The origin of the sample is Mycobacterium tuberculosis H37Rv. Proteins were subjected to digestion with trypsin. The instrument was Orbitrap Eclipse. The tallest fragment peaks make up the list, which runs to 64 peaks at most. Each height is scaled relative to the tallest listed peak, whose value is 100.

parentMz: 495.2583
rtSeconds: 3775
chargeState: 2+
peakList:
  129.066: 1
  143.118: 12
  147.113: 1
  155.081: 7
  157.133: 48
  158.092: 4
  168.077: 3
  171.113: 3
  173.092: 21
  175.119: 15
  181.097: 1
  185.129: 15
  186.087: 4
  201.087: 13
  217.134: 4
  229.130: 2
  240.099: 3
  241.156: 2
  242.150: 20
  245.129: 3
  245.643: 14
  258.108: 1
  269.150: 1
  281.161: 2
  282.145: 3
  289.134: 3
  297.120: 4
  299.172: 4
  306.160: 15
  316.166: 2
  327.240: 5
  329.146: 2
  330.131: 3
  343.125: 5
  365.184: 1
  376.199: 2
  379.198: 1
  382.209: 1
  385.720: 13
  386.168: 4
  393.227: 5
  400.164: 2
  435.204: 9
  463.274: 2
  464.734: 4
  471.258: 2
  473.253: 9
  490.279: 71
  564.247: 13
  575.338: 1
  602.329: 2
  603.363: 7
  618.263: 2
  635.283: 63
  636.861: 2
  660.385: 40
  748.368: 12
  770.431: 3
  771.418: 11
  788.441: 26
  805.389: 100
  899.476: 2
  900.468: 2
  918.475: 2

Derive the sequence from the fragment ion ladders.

The precursor is at m/z 495.2583, its charge is 2+, and its neutral mass is 988.502 Da.

y ladder as read from the C-terminus, with water plus a proton (19.018) as the base:
y1 175.119: +156.101 = R
y2 306.160: +131.041 = M
y3 435.204: +129.044 = E
y4 564.247: +129.043 = E
y5 635.283: +71.036 = A
y6 748.368: +113.085 = L/I
y7 805.389: +57.021 = G
y8 918.475: +113.086 = L/I
From the final y ion to the whole peptide (MH+): 71.03 = A

b series, N-terminal end first, starting from the mass of a proton (1.007):
b2 185.129: +184.122 = a gap (could be A + L/I, in either order)
b3 242.150: +57.021 = G

It matches ALGIAEEMR, which is 988.501 Da by calculation. The mass differences alone cannot distinguish L from I.

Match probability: 99%
Peaks accounted for: 805.389 = y7, 635.283 = y5, 157.133 = a2, 173.092 = internal AE-CO, 242.150 = b3, 175.119 = y1, 185.129 = b2, 306.160 = y2, 564.247 = y4, 201.087 = internal AE, 143.118 = internal LG-CO, 748.368 = y6, 435.204 = y3, 158.092 = y1-NH3, 171.113 = internal LG, 330.131 = internal AEE, 289.134 = y2-NH3, 918.475 = y8, 900.468 = y8-H2O, 618.263 = y5-NH3